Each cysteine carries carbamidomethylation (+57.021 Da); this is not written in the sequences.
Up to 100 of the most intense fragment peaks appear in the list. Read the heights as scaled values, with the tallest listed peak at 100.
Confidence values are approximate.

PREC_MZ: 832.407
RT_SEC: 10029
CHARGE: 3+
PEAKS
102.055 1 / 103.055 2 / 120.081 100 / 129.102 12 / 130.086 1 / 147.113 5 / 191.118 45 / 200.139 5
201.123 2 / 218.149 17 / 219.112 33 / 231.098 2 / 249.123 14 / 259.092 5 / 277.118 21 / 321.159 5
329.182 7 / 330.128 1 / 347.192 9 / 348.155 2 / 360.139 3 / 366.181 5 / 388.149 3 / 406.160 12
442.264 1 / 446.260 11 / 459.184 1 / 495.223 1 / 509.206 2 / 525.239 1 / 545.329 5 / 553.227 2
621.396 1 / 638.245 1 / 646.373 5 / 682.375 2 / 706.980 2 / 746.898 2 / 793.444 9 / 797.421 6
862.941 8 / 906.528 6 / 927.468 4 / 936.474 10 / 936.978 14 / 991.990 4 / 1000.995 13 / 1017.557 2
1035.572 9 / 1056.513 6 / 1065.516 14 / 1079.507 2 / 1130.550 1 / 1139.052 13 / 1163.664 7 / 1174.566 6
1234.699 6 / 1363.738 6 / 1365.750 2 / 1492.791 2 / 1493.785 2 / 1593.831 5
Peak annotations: no ion series assigned
Top hit: no reliable match
Neutral mass: 2494.199 Da

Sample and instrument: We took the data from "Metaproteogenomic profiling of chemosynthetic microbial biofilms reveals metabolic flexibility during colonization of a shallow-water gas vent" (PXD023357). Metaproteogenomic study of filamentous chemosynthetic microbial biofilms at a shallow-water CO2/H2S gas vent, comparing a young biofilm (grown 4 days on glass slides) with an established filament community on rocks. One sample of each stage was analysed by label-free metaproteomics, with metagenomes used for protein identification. Experimental condition: organism: microbial mat metagenome (Epsilon- and Gammaproteobacteria); material: filamentous microbial biofilm; setting: shallow-water marine gas vent, about 3 m depth; extract: total protein, Laemmli buffer and urea, in-gel trypsin digest; method: label-free nanoLC-MS/MS, C18, Q Exactive HF, data-dependent acquisition. Cleavage enzyme: trypsin.